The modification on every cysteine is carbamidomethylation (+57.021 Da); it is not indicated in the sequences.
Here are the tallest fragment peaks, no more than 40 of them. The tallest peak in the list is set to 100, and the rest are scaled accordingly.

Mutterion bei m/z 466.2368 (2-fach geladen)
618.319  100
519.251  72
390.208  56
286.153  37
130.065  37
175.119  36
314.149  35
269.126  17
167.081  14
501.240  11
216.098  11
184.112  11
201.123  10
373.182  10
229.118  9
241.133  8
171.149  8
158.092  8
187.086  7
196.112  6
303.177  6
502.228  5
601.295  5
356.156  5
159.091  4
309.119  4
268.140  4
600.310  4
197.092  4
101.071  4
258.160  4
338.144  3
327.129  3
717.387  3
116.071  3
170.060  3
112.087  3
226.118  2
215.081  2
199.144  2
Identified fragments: y(1) at 175.119 | y(2) at 303.177 | y(3) at 390.208 | y(4) at 519.251 | y(5) at 618.319 | y(6) at 717.387 | b(1) at 215.081 | b(2) at 314.149 | y(1)-17 at 158.092 | y(3)-17 at 373.182 | y(4)-18 at 501.240 | y(4)-17 at 502.228 | y(5)-18 at 600.310 | y(5)-17 at 601.295 | a(1) at 187.086 | a(2) at 286.153 | internal VV-28 at 171.149 | internal VV at 199.144 | internal VE-28 at 201.123 | internal SQ at 216.098 | internal VE at 229.118 | imm(Q) at 101.071 | imm(R-17) at 112.087 | imm(W) at 159.091
Proposed sequence: [+27.9949]-WVVESQR [90%]
Elemental formula: C41H62N12O13 | Mass error: +3.3 ppm | Explained intensity: 78% | Backbone bonds with an ion: 6 of 6 | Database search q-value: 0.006

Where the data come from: Digest: trypsin. MS/MS acquired on Q Exactive.